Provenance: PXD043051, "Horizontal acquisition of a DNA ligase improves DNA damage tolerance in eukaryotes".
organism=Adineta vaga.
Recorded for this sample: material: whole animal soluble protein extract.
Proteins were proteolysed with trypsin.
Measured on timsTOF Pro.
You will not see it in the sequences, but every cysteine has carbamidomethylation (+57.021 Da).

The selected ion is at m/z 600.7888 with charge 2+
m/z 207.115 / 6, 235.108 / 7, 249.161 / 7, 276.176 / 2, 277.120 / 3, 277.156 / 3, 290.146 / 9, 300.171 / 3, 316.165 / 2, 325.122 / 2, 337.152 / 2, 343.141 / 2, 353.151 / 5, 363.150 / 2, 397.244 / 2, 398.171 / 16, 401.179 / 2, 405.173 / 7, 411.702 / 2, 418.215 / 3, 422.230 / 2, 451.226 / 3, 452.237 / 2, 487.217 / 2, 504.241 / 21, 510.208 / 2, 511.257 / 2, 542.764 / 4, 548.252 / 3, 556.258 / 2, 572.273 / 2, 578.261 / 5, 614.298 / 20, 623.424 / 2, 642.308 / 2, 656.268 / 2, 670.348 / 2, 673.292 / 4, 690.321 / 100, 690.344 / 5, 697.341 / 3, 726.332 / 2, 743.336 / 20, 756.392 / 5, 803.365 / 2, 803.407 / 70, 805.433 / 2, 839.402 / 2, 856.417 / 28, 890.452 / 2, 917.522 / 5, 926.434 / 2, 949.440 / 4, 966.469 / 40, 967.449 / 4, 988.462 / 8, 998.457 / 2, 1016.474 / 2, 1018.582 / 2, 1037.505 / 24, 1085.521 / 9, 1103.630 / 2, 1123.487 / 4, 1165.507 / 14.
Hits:
1. YAYLWVDDR, probability 0.99
Mods: none; Elemental formula: C57H77N13O16; Theoretical neutral mass: 1199.5611 Da; Bonds covered: 7 of 8; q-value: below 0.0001; Order taken from the database: D8-R9
Fragment annotation:
207.115,a2
235.108,b2
249.161,internal-YL-CO
277.156,internal-YL
290.146,y2
300.171,internal-LW
337.152,y5-NH3 2+
398.171,b3
401.179,internal-WVD
405.173,y3
487.217,y4-NH3
504.241,y4
511.257,b4
673.292,y5-NH3
690.321,y5
697.341,b5
803.407,y6
949.440,y7-NH3
966.469,y7
1037.505,y8